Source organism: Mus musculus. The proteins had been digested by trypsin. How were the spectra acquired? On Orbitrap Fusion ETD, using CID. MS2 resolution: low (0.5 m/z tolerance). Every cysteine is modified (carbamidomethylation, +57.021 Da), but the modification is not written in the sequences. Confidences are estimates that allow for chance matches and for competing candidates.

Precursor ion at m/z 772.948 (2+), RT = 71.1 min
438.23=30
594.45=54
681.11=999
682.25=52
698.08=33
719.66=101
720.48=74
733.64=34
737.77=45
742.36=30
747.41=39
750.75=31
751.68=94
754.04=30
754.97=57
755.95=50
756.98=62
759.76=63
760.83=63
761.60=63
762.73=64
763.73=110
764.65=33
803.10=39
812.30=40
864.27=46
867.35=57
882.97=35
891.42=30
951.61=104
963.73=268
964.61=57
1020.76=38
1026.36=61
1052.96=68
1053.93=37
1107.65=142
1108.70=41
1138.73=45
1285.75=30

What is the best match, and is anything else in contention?
ALPGVGVSMLNVFLK
Certainty: secure
Not ruled out: none in contention

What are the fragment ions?
438.23: b(5); 594.45: b(7); 681.11: y(13)++; 733.64: y(6); 763.73: parent-H2O++; 812.30: b(9); 951.61: y(8); 1107.65: y(10); 1108.70: y(10) iso1; 1138.73: b(12); 1285.75: b(13)

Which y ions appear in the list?
y6, y8, y10 and y13.

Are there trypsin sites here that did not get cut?
None present.